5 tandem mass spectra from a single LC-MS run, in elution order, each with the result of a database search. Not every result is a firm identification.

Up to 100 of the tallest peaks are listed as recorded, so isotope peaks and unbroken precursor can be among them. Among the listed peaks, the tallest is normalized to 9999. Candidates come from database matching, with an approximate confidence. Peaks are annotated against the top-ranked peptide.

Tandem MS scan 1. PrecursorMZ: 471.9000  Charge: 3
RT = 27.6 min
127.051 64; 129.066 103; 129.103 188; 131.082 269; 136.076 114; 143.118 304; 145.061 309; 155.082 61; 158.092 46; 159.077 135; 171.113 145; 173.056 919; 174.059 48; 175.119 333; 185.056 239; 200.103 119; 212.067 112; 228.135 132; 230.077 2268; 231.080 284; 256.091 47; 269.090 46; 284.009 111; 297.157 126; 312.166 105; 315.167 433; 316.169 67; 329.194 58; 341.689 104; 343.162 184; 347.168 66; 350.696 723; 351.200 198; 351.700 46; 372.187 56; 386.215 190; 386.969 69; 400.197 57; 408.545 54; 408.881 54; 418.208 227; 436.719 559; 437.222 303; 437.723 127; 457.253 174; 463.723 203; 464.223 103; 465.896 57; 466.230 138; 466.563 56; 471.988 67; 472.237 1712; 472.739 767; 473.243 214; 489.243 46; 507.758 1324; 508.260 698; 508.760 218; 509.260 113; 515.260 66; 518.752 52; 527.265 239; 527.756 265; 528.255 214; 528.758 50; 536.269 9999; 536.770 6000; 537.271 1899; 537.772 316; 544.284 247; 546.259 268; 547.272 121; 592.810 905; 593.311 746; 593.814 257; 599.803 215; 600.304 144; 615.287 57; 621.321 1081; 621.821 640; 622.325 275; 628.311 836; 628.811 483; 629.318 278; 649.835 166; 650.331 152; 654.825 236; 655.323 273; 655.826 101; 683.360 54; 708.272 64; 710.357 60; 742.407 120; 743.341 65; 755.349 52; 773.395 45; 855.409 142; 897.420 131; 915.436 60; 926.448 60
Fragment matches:
ion	m/z
y1+	175.119
y3+	329.194
y4+	386.215
y5+	457.253
y6+	544.284
y7++	350.696
y9++	436.719
y11++	507.758
y12++	536.269
y13++	592.810
y14++	621.321
y15++	649.835
b2+	173.056
b3+	230.077
b4+	343.162
y1-NH3+	158.092
y3-NH3+	312.166
y7-NH3+	683.360
y7-H2O++	341.689
y9-NH3+	855.409
y10-NH3+	926.448
y10-NH3++	463.723
y12-NH3++	527.756
b3-H2O+	212.067
a2+	145.061
a4+	315.167
parent-H2O+++	465.896
GA internal	129.066
SA-CO internal	131.082
GL-CO internal	143.118
GP internal	155.082
SA internal	159.077
GL internal	171.113
GAA internal	200.103
GGL internal	228.135
AGDR internal	400.197
b2+ M+1	174.059
b3+ M+1	231.080
a4+ M+1	316.169
y7++ M+1	351.200
y7++ M+2	351.700
y9++ M+1	437.222
y9++ M+2	437.723
y10-NH3++ M+1	464.223
y11++ M+1	508.260
y11++ M+2	508.760
y11++ M+3	509.260
y12-NH3++ M+1	528.255
y12-NH3++ M+2	528.758
y12++ M+1	536.770
y12++ M+2	537.271
y12++ M+3	537.772
y13++ M+1	593.311
y13++ M+2	593.814
y14++ M+1	621.821
y14++ M+2	622.325
y15++ M+1	650.331
Peptide: DGGLGAAGDRSAGPGR
Reliability: 99%
Precursor error: +1.8 ppm
Matched intensity: 81%
Protein's organism: Homo sapiens
Precursor neutral mass: 1412.678 Da
Order taken from the database: G8-D9, P14-G15

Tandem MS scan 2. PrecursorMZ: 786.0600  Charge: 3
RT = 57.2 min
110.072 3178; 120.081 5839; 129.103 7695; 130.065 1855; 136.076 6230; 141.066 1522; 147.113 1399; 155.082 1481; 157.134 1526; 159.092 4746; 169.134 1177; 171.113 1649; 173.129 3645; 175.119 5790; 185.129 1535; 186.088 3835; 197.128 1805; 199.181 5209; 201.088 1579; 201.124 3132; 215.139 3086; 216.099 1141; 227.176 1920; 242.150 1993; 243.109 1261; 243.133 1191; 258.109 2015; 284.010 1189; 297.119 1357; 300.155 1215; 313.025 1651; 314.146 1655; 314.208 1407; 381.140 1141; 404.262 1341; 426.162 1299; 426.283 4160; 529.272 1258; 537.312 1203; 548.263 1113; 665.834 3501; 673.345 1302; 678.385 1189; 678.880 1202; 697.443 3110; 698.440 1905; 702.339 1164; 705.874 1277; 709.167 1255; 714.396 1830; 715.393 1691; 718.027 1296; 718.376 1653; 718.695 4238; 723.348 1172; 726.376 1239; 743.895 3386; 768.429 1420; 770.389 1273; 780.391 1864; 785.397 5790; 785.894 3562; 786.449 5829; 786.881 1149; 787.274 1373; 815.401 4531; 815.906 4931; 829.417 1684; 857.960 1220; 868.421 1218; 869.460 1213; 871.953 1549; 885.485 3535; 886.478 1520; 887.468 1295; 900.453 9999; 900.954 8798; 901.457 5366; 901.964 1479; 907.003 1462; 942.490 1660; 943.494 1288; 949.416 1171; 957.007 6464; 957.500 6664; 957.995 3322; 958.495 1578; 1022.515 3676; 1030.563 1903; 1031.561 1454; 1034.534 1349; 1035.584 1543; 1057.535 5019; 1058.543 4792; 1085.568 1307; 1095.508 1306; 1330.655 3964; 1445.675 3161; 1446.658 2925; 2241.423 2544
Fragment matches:
ion	m/z
y1+	175.119
y3+	404.262
y5+	714.396
y6+	829.417
y7+	942.490
y8+	1057.535
y8++	529.272
y10+	1330.655
y10++	665.834
y11+	1445.675
y11++	723.348
y13++	815.401
y14++	871.953
y15++	900.453
y16++	957.007
y18++	1085.568
b2+	186.088
b3+	314.146
b7+	726.376
b3-NH3+	297.119
b4-NH3+	426.162
b8-NH3+	780.391
GLA internal	242.150
ELG internal	300.155
F immonium	120.081
Y immonium	136.076
W immonium	159.092
y5+ M+1	715.393
y13++ M+1	815.906
y15++ M+1	900.954
y15++ M+2	901.457
y15++ M+3	901.964
y7+ M+1	943.494
y16++ M+1	957.500
y16++ M+2	957.995
y16++ M+3	958.495
y8+ M+1	1058.543
Peptide: ANQELGLALDSWDLDFYTKR isolated at M+1
Reliability: 90%
Matched intensity: 48%
Protein's organism: Homo sapiens
Precursor neutral mass: 2355.158 Da (M+1 peak)
Order taken from the database: A1-N2, A8-L9, S11-W12, F16-Y17, T18-K19

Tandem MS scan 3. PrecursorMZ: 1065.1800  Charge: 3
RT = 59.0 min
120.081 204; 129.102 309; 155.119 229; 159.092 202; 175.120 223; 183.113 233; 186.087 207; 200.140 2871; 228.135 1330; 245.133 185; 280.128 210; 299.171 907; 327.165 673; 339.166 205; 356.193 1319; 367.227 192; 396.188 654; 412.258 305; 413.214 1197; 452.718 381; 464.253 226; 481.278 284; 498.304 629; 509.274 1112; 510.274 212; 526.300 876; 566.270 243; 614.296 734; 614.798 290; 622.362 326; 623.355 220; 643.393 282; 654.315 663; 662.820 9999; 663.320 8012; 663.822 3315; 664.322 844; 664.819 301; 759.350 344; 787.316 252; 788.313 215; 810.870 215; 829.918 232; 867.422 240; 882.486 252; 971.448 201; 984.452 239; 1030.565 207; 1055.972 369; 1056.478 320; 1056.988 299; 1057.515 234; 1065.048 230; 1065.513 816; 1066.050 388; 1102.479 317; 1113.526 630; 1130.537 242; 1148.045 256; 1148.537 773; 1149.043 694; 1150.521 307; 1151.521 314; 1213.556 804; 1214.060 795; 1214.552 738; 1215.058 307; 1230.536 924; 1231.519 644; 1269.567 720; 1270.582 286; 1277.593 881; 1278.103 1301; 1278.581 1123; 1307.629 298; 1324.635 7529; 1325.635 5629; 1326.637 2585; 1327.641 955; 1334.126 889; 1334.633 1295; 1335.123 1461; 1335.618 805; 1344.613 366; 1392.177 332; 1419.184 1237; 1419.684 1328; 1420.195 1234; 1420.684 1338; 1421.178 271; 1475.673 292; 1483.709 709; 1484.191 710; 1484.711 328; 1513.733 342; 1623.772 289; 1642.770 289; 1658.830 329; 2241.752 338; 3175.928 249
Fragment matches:
ion	m/z
y1+	175.120
y7++	452.718
y9+	1130.537
y10++	614.296
y11+	1324.635
y11++	662.820
y19++	1055.972
y21++	1148.045
y22++	1213.556
y23++	1277.593
y24++	1334.126
y26++	1419.184
b2+	228.135
b3+	356.193
b4+	413.214
b5+	526.300
y11-NH3++	654.315
b3-NH3+	339.166
b4-NH3+	396.188
b5-NH3+	509.274
b6-NH3+	622.362
a2+	200.140
a5+	498.304
QG internal	186.087
LQG internal	299.171
LQGL internal	412.258
b5-NH3+ M+1	510.274
y10++ M+1	614.798
y11++ M+1	663.320
y11++ M+2	663.822
y11++ M+3	664.322
y19++ M+1	1056.478
y19++ M+2	1056.988
y21++ M+1	1148.537
y21++ M+2	1149.043
y22++ M+1	1214.060
y22++ M+2	1214.552
y22++ M+3	1215.058
y23++ M+1	1278.103
y11+ M+1	1325.635
y11+ M+2	1326.637
y11+ M+3	1327.641
y24++ M+1	1334.633
y24++ M+2	1335.123
y24++ M+3	1335.618
y26++ M+1	1419.684
y26++ M+2	1420.195
y26++ M+3	1420.684
Peptide: NLQGLLQMAITAGSEEPDPPPEPMSEERR isolated at M+1
Reliability: 90%
Matched intensity: 79%
Protein's organism: Homo sapiens
Precursor neutral mass: 3192.518 Da (M+1 peak)
Order taken from the database: N1-L2, A9-I10, T11-D18, P21-E22, P23-R28

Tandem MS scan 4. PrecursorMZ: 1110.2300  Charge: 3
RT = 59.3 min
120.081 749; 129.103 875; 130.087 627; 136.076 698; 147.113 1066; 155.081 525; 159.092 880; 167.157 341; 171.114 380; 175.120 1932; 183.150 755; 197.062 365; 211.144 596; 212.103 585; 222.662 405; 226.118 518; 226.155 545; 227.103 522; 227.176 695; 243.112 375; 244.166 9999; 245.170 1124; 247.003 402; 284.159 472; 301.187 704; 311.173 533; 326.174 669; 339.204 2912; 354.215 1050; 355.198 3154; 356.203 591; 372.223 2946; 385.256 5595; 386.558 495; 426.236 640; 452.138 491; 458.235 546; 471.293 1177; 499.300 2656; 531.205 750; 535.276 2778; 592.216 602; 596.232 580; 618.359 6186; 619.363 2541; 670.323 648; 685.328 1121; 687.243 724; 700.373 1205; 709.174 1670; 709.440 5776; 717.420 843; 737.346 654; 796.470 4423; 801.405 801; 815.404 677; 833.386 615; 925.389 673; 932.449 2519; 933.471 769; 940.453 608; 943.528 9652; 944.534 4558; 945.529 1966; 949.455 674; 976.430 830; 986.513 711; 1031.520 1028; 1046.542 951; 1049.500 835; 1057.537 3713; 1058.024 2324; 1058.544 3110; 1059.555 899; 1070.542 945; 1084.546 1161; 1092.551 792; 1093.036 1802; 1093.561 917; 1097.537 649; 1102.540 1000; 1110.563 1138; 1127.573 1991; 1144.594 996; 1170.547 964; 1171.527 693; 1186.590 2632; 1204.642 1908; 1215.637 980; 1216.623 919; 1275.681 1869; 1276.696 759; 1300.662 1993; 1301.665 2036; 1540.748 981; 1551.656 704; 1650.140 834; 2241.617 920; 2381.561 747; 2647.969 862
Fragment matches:
ion	m/z
y1+	147.113
y2+	244.166
y3+	372.223
y4+	471.293
y5+	618.359
y6+	717.420
y8+	943.528
y10+	1186.590
y11+	1300.662
y19++	1093.036
b2+	171.114
b9+	801.405
b10+	932.449
b11+	1031.520
b12+	1144.594
b13+	1215.637
y1-H2O+	129.103
y1-NH3+	130.087
y2-H2O+	226.155
y3-H2O+	354.215
y3-NH3+	355.198
y13-NH3+	1540.748
b4-H2O+	311.173
b12-NH3+	1127.573
PEV internal	326.174
PLQ internal	339.204
PLQS internal	426.236
F immonium	120.081
y2+ M+1	245.170
y3-NH3+ M+1	356.203
y5+ M+1	619.363
y8+ M+1	944.534
y8+ M+2	945.529
y11+ M+1	1301.665
Peptide: VAASASLSNMVLAPLQSMQQ[+0.9840]NQDPEVFVQPK
Reliability: 35%
Other possibilities: VAASASLSNMVLAPLQSMQQNQDPEVFVQPK isolated at M+1, 35%; VAASASLSNMVLAPLQSMQ[+0.9840]QNQDPEVFVQPK, 15%; VAASASLSNMVLAPLQ[+0.9840]SMQQNQDPEVFVQPK, 10%
Protein's organism: Homo sapiens
Precursor neutral mass: 3327.668 Da

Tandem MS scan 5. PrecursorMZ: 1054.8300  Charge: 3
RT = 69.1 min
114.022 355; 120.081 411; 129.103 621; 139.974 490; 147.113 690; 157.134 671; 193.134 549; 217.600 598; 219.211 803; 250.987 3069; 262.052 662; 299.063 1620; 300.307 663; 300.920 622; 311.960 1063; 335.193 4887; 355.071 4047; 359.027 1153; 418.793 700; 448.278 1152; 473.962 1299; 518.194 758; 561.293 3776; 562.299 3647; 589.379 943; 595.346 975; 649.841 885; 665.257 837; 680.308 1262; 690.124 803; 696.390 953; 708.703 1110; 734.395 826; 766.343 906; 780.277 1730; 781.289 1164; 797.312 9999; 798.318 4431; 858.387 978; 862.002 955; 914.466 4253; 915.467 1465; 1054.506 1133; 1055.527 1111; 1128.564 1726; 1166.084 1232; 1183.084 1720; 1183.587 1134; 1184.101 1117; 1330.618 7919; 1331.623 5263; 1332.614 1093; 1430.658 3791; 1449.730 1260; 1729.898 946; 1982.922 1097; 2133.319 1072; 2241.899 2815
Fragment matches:
ion	m/z
y1+	147.113
y3+	335.193
y4+	448.278
y5+	595.346
y6+	696.390
y8+	914.466
y10+	1128.564
y12+	1330.618
y23++	1183.084
b7+	797.312
y1-H2O+	129.103
b5-NH3+	518.194
b6-NH3+	665.257
b7-NH3+	780.277
PPGPNV internal	562.299
F immonium	120.081
b7+ M+1	798.318
y8+ M+1	915.467
y23++ M+1	1183.587
y12+ M+1	1331.623
Peptide: FGNSEFDPPGPNVATTTVSDDVSMTFITSK isolated at M+1
Reliability: 90%
Matched intensity: 53%
Protein's organism: Homo sapiens
Precursor neutral mass: 3161.468 Da (M+1 peak)
Order taken from the database: F1-D7, P8-V18, S19-D20, D21-V22, S23-M24, T28-S29

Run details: The sample derives from Homo sapiens. Digestion: trypsin. For these spectra the fragmentation method was HCD.